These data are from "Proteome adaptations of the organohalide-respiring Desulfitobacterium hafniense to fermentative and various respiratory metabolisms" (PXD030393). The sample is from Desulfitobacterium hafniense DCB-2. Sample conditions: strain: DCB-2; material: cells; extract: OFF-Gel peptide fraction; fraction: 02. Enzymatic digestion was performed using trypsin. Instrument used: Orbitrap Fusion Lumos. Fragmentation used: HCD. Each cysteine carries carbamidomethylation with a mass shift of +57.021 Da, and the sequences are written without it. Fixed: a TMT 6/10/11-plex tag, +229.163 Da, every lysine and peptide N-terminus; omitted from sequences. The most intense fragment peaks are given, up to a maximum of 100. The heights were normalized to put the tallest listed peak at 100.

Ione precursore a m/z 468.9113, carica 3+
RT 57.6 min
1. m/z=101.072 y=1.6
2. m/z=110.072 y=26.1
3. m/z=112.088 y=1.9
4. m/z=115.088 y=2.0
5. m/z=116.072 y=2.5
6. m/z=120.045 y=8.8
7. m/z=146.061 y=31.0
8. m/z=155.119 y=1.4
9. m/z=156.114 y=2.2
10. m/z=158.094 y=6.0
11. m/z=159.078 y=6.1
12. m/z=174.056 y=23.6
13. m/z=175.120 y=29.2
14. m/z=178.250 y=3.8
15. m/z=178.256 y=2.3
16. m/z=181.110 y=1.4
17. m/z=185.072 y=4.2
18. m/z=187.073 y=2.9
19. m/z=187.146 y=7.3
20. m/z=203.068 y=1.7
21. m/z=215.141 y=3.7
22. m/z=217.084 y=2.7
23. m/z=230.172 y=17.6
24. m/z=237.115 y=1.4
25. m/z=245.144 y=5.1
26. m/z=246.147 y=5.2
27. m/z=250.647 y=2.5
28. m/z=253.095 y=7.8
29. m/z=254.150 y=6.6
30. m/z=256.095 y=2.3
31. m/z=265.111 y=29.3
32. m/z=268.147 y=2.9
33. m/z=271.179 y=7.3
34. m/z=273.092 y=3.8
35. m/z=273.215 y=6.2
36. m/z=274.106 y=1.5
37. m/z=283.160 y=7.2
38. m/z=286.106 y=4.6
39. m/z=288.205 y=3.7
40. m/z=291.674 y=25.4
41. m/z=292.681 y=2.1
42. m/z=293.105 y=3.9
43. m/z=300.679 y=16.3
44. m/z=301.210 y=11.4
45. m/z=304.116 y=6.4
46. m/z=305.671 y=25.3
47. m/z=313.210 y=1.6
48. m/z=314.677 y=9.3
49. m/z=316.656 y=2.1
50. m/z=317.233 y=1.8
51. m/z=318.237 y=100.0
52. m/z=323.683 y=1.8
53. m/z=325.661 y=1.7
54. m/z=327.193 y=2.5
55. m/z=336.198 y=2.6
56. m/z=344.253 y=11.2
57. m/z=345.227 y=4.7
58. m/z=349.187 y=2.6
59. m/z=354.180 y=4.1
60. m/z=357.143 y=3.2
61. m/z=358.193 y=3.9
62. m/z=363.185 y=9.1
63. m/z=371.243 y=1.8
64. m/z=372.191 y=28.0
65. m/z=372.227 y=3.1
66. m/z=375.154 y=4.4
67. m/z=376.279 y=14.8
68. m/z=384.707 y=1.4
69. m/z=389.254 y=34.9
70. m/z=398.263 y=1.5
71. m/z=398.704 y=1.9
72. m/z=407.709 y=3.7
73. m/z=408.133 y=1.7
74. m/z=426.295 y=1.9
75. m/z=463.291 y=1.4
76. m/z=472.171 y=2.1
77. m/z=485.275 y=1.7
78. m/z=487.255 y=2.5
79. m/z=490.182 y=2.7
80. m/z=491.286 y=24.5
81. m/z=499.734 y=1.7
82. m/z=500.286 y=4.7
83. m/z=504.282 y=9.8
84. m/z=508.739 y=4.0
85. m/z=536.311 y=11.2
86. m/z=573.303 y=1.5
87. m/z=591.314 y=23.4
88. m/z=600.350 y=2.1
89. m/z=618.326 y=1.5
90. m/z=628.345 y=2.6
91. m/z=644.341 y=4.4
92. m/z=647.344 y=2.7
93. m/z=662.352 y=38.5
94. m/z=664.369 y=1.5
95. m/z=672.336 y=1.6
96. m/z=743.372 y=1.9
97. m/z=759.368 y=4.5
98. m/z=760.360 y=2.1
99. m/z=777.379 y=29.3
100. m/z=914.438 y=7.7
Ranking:
1. AW[Trp->Kynurenin]HDASDTIR (prob. 90%)
Mods: oxidation to kynurenine on W2
Chemical formula: C57[13C]4H94N17[15N]O20
Monoisotopic mass: 1403.6996 Da
Error: +8.8 ppm
Bonds covered: 9 of 9
Protein match: Alkyl hydroperoxide reductase C (Dhaf_0476, B8FTZ4)
Residues: 81-90
Neutral mass: 1403.712 Da
Ion assignments:
- 110.07: H immonium
- 112.09: R-17 immonium
- 158.09: y1-17
- 159.08: internal AS
- 175.12: y1
- 187.07: internal DA
- 187.15: internal TI-28
- 203.07: internal SD
- 215.14: internal TI
- 217.08: internal DT
- 230.17: intact tag
- 253.10: internal HD
- 256.10: internal DAS-18
- 271.18: y2-17
- 273.22: a1
- 274.11: internal DAS
- 286.11: internal SDT-18
- 288.21: y2
- 301.21: b1
- 304.12: internal SDT
- 305.67: b3-18^2+
- 314.68: b3^2+
- 363.19: b4-18^2+
- 371.24: y3-18
- 372.19: b4^2+
- 372.23: y3-17
- 375.15: internal ASDT
- 389.25: y3
- 398.70: b5-18^2+
- 407.71: b5^2+
- 463.29: a2
- 487.26: y4-17
- 491.29: b2
- 499.73: b7-18^2+
- 504.28: y4
- 508.74: b7^2+
- 573.30: y5-18
- 591.31: y5
- 600.35: a3
- 628.35: b3
- 644.34: y6-18
- 662.35: y6
- 743.37: b4
- 759.37: y7-18
- 760.36: y7-17
- 777.38: y7
- 914.44: y8